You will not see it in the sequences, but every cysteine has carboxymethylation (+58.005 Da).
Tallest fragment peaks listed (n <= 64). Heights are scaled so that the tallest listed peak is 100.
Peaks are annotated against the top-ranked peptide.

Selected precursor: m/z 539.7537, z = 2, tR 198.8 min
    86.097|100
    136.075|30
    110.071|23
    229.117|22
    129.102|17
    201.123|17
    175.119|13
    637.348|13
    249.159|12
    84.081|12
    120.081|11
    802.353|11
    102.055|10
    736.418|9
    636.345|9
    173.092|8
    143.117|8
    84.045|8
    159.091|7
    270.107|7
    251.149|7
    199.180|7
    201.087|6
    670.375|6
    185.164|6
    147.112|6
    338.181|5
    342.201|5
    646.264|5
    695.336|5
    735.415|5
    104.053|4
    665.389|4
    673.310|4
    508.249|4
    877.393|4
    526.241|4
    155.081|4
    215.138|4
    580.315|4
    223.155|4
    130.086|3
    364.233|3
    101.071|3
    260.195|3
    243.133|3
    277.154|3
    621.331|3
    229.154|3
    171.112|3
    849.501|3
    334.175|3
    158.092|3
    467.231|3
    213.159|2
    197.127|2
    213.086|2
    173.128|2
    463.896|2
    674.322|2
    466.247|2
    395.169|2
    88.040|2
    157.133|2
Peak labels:
immonium L/I	86.097
immonium F	120.081
immonium Y	136.075
y1-NH3	158.092
y1	175.119
a2	249.159
b2	277.154
b3	334.175
y4	646.264
y6	802.353
Assignment: LYGVYCFR - 0.98
Modifications: only the fixed ones
Formula: C51H71N11O13S
Monoisotopic mass: 1077.4954 Da
Explained intensity: 37%
Backbone bonds with an ion: 4 of 7
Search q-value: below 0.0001
Residues the ladder does not order: L1-Y2, Y5-F7

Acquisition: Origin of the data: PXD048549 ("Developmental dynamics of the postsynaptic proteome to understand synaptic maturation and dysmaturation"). Species listed for the study: Callithrix jacchus and Mus musculus. Conditions of this sample: health: normal; time: adult; extract: postsynaptic density fraction. The proteins had been digested by trypsin. The fragmentation method was HCD, and the measurements were made on Q Exactive HF-X.